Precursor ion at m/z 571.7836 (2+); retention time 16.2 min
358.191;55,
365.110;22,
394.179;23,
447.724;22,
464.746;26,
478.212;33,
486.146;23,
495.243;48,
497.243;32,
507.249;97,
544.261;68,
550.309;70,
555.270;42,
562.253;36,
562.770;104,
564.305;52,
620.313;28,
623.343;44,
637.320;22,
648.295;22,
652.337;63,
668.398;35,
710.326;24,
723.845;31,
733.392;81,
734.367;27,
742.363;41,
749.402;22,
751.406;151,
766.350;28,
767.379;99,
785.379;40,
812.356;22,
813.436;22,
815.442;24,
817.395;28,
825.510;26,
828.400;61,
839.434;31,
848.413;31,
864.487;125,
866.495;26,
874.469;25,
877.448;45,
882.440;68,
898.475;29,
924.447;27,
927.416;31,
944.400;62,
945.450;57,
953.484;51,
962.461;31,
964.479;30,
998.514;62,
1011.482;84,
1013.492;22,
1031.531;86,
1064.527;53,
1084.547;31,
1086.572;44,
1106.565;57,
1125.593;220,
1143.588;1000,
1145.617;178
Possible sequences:
1. DYIQKHPEL (probable)
Bond coverage: 7 of 8
Taxon: Homo sapiens
Precursor neutral mass: 1141.553 Da
Order not shown by the fragments: D1-Y2
Explained peaks:
358.191;55 [y(3)],
365.110;22 [?],
394.179;23 [?],
447.724;22 [?],
464.746;26 [?],
478.212;33 [?],
486.146;23 [?],
495.243;48 [y(4)],
497.243;32 [b(8)-H2O 2+],
507.249;97 [?],
544.261;68 [?],
550.309;70 [?],
555.270;42 [?],
562.253;36 [?],
562.770;104 [precursor-H2O 2+],
564.305;52 [?],
620.313;28 [?],
623.343;44 [y(5)],
637.320;22 [?],
648.295;22 [?],
652.337;63 [?],
668.398;35 [?],
710.326;24 [?],
723.845;31 [?],
733.392;81 [y(6)-H2O],
734.367;27 [y(6)-NH3],
742.363;41 [?],
749.402;22 [?],
751.406;151 [y(6)],
766.350;28 [?],
767.379;99 [b(6)-H2O],
785.379;40 [b(6)],
812.356;22 [?],
813.436;22 [?],
815.442;24 [?],
817.395;28 [?],
825.510;26 [?],
828.400;61 [?],
839.434;31 [?],
848.413;31 [?],
864.487;125 [y(7)],
866.495;26 [?],
874.469;25 [?],
877.448;45 [?],
882.440;68 [b(7)],
898.475;29 [?],
924.447;27 [?],
927.416;31 [?],
944.400;62 [?],
945.450;57 [?],
953.484;51 [?],
962.461;31 [?],
964.479;30 [?],
998.514;62 [?],
1011.482;84 [b(8)],
1013.492;22 [?],
1031.531;86 [?],
1064.527;53 [?],
1084.547;31 [?],
1086.572;44 [?],
1106.565;57 [?],
1125.593;220 [?],
1143.588;1000 [?],
1145.617;178 [?]

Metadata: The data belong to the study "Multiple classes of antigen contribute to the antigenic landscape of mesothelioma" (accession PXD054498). Sample: Homo sapiens. Experimental condition: material: pleural effusion cells; clinical group: epithelioid malignant pleural mesothelioma; extract: HLA class I peptides (W6/32 immunoprecipitation). Digestion enzyme: none used. Tandem mass spectra were obtained on Bruker Daltonics timsTOF series.